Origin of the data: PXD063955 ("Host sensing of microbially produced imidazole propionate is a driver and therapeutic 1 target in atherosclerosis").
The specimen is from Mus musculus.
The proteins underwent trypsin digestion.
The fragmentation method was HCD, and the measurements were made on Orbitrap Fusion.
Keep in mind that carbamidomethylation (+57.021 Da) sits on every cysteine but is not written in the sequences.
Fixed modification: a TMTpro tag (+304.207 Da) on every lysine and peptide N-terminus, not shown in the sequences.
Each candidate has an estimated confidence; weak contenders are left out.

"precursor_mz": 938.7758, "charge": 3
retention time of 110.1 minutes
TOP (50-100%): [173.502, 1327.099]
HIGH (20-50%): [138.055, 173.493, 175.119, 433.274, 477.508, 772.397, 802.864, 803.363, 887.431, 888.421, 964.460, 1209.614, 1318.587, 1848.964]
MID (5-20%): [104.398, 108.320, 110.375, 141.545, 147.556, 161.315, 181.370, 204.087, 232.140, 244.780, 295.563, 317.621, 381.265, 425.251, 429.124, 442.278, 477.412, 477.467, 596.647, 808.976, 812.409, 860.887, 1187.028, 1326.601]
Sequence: QFSVQAEDERESTDDESNPLGR isolated at M+1 (prob. 40%)
Observed mass: 2813.306 Da (M+1 peak)
Interpreted peaks:
175.119: y1
232.140: y2
425.251: y4-NH3
433.274: b1
442.278: y4
772.397: y7
802.864: y14++
803.363: y14++ isotope
812.409: b11++
887.431: y8
1209.614: b8